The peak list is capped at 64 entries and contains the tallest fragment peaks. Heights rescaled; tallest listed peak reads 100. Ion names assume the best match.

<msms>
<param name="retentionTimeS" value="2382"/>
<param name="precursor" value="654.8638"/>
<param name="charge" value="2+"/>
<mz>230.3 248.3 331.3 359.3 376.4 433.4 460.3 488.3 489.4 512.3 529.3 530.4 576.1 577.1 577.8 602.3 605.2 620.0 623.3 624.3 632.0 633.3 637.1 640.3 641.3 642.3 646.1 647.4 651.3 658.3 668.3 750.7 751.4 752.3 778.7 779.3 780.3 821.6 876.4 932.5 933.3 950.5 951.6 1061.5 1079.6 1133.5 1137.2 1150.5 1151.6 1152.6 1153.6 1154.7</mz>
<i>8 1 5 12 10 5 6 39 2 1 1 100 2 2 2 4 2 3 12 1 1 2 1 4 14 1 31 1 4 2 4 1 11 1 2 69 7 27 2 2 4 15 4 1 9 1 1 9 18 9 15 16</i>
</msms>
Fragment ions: 376.4 y1 +K[+229.1629], 433.4 y2 +G, 530.4 y3 +P, 658.3 y4 +Q, 821.6 y5 +Y, 950.5 y6 +E, 359.3 b1 +[+229.1629]-E, 488.3 b2 +E, 651.3 b3 +Y, 779.3 b4 +Q, 932.5 y6-H2O, 331.3 a1, 460.3 a2, 623.3 a3, 751.4 a4, 646.1 parent-H2O++, 489.4 b2 isotope, 780.3 b4 isotope, 951.6 y6 isotope
Peptide call: [+229.1629]-EEYQPGK[+229.1629] (99%)
Modifications: a TMT 6/10/11-plex tag on the N-terminus and a TMT 6/10/11-plex tag on K7; Monoisotopic mass: 1307.7127 Da; Explained intensity: 72%; Bonds covered: 6 of 6; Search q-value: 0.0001; Species: Mus musculus

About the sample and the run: The sample material stems from Mus musculus. The digestion used trypsin. Ion dissociation was performed by CID. Fragments were measured at unit resolution, so match them within 0.5 m/z.